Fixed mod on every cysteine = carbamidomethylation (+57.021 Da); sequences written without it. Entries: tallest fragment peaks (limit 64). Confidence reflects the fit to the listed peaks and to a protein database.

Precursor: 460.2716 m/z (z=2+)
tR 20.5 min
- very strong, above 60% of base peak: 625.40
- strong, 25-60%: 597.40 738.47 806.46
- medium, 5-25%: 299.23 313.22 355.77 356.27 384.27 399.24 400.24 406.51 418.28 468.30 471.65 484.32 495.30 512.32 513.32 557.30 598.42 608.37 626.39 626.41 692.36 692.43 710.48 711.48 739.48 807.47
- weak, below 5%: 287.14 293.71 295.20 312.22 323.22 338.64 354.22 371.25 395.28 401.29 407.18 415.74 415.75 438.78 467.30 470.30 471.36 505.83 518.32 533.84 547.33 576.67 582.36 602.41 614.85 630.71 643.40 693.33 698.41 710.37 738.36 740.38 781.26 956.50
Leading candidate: INRQLIY (almost certain)
PTMs: none
Formula: C42H70N12O11
Matched intensity: 62%
Backbone bonds with an ion: 6 of 6
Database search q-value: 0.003
Organism: Homo sapiens
Order not shown by the fragments: none
Peaks accounted for: 295.20 is y(2); 313.22 is b(5) 2+; 356.27 is a(3); 384.27 is b(3); 484.32 is a(4); 495.30 is b(4)-NH3; 512.32 is b(4); 518.32 is y(4)-H2O; 597.40 is a(5); 608.37 is b(5)-NH3; 625.40 is b(5); 626.39 is b(5) iso1; 692.43 is y(5); 693.33 is y(5) iso1; 710.48 is a(6); 738.47 is b(6); 739.48 is b(6) iso1; 806.46 is y(6); 807.47 is y(6) iso1

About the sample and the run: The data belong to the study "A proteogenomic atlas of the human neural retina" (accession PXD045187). Material from Homo sapiens was analysed. Recorded for this sample: material: neural retina; clinical group: healthy (no visual impairment). Protein cleavage by chymotrypsin. Instrument = timsTOF Pro 2. Fragments were measured at unit resolution, so match them within 0.5 m/z.